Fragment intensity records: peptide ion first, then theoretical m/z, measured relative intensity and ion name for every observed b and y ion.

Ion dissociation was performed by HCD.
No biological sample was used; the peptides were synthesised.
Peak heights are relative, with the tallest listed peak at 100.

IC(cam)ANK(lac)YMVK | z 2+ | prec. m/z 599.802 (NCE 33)
147.113 35 y1
246.181 20 y2
377.222 21 y3
540.285 28 y4
740.401 15 y5
854.444 40 y6
925.481 100 y7

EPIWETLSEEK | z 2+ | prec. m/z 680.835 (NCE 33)
147.113 92 y1
227.103 17 b2
276.155 70 y2
303.161 19 y5 2+
492.230 55 y4
605.314 24 y5
706.362 100 y6
835.404 88 y7
1021.484 59 y8
1134.568 12 y9
1231.620 54 y10

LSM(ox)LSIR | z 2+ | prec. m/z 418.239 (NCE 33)
175.119 100 y1
201.123 40 b2
288.203 27 y2
375.235 33 y3
488.319 48 y4
635.354 23 y5
722.387 30 y6

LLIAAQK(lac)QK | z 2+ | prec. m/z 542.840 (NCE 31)
147.113 23 y1
227.175 100 b2
275.171 7 y2
302.177 2 y4 2+
340.259 13 b3
411.297 2 b4
429.756 8 y7 2+
475.287 22 y3
486.298 1 y8 2+
603.346 28 y4
674.383 54 y5
745.420 100 y6
858.504 76 y7
971.588 7 y8

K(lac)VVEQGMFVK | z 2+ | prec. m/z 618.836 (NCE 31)
147.113 24 y1
246.181 14 y2
300.192 51 b2
393.250 19 y3
399.260 16 b3
469.244 5 y8 2+
496.250 3 b8 2+
524.290 3 y4
528.303 5 b4
581.312 19 y5
656.361 1 b5
709.370 24 y6
713.383 4 b6
838.413 29 y7
844.423 1 b7
937.481 100 y8
991.492 3 b8
1036.550 14 y9

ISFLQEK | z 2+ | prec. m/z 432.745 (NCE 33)
147.113 100 y1
201.123 19 b2
276.155 25 y2
348.192 15 b3
404.214 20 y3
517.298 39 y4
664.366 31 y5
751.398 82 y6

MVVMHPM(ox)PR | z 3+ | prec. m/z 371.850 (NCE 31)
175.119 61 y1
231.116 18 b2
258.634 9 y4 2+
272.172 10 y2
327.163 60 y5 2+
392.683 15 y6 2+
419.207 4 y3
442.217 30 y7 2+
491.752 32 y8 2+
516.260 100 y4
598.284 1 b5
653.319 24 y5
784.359 20 y6
883.428 3 y7

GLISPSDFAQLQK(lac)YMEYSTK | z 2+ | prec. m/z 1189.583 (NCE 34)
147.113 45 y1
171.113 45 b2
248.160 30 y2
284.197 47 b3
335.193 74 y3
371.229 28 b4
498.256 83 y4
627.298 52 y5
758.339 80 y6
888.446 9 b9
912.430 8 y14 2+
921.402 100 y7
1004.472 11 y16 2+
1121.518 96 y8
1249.577 68 y9
1362.661 84 y10
1490.720 45 y11
1561.757 44 y12
1708.825 13 y13

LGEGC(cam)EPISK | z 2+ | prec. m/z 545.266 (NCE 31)
147.113 100 y1
171.113 50 b2
234.145 30 y2
300.155 17 b3
347.229 7 y3
357.177 6 b4
395.692 4 y7 2+
444.282 67 y4
488.724 2 y9 2+
573.324 13 y5
733.355 21 y6
743.303 1 b7
790.376 32 y7
919.419 3 y8
976.440 89 y9

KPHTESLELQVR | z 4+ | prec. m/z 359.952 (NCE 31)
175.119 56 y1
226.155 8 b2
232.634 1 b4 2+
258.169 5 y4 2+
274.187 100 y2
297.156 3 b5 2+
340.672 9 b6 2+
363.214 3 b3
397.214 7 b7 2+
402.246 37 y3
436.902 1 y11 3+
461.735 19 b8 2+
487.269 4 y8 2+
515.330 6 y4
518.277 7 b9 2+
582.306 1 b10 2+
593.304 2 b5
606.323 1 y10 2+
680.336 9 b6
793.420 8 b7
922.463 5 b8
1035.547 1 b9

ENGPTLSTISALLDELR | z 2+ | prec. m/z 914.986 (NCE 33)
175.119 83 y1
244.093 25 b2
288.203 92 y2
417.246 70 y3
532.273 61 y4
645.357 27 y5
758.441 100 y6

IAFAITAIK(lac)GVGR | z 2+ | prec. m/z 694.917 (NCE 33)
175.119 59 y1
185.128 28 b2
232.140 11 y2
332.197 30 b3
388.230 20 y4
403.234 21 b4
516.318 5 b5
588.346 19 y5
701.430 25 y6
772.468 43 y7
873.515 100 y8
986.599 48 y9
1057.636 25 y10
1058.625 11 b10
1204.705 14 y11
1275.742 5 y12

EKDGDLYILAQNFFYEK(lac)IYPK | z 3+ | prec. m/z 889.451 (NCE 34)
147.113 100 y1
258.145 26 b2
373.172 29 b3
425.239 6 y6 2+
430.193 94 b4
710.861 38 y10 2+
754.375 21 b13 2+
827.909 45 b14 2+
1047.536 21 b9
1061.567 18 y16 2+
1130.562 9 b18 2+
1212.094 65 b19 2+

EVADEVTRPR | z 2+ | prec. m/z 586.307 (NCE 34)
175.119 30 y1
229.118 34 b2
272.172 33 y2
300.155 3 b3
314.698 12 y5 2+
379.219 100 y6 2+
415.182 8 b4
428.273 4 y3
436.733 10 y7 2+
472.251 34 y8 2+
499.251 1 b9 2+
521.786 42 y9 2+
529.320 13 y4
544.225 5 b5
628.389 12 y5
643.293 2 b6
757.432 12 y6
872.458 21 y7
900.442 12 b8
943.496 28 y8
997.495 7 b9